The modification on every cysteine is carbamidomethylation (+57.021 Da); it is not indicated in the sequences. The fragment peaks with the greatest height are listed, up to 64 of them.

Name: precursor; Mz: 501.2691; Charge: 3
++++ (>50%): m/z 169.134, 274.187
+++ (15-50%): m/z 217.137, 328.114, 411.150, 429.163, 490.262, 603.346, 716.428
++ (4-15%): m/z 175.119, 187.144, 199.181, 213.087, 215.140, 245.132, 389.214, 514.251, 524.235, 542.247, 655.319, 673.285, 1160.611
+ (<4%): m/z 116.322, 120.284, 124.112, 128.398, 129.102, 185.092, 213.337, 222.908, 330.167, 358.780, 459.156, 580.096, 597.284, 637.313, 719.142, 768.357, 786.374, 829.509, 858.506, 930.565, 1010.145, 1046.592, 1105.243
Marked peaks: 175.12 is y1+, 274.19 is y2+, 389.21 is y3+, 490.26 is y4+, 603.35 is y5+, 716.43 is y6+, 829.51 is y7+, 930.57 is y8+, 1160.61 is y10+, 245.13 is b2+, 673.29 is b6+, 786.37 is b7+, 768.36 is b7-H2O+, 217.14 is a2+, 185.09 is internal-PD-CO, 187.14 is internal-TI-CO, 213.09 is internal-PD, 215.14 is internal-TI, 328.11 is internal-PDD, 330.17 is internal-DTI, 429.16 is internal-PDDT, 459.16 is internal-MPDD, 542.25 is internal-PDDTI
Proposed sequence: LMPDDTILITDVR
Confidence in the match: 99%
Modified residues: none; Elemental formula: C65H112N16O22S; Bond coverage: 10 of 12; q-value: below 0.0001; Source protein: Putative CPISPR-associated protein Cas7 (cas7-1, A0A060HS64); Residues: 31-43; Taxon: Nitrososphaera viennensis; Precursor neutral mass: 1500.785 Da; Residues the ladder does not order: L1-M2

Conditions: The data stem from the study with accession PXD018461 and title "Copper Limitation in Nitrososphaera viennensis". The sample comes from Nitrososphaera viennensis EN76. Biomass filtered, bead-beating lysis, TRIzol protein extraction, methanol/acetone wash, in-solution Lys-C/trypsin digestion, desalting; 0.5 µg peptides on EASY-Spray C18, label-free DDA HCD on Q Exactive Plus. The sample: strain: EN76; material: cells; treatment: copper limitation (TETA chelator); time: 13 days; extract: TRIzol protein extract. Peptides were produced with trypsin as the protease. Mass spectrometer used: Q Exactive Plus. Multiply charged fragments may be listed at their singly charged m/z, since the data were charge-deconvoluted.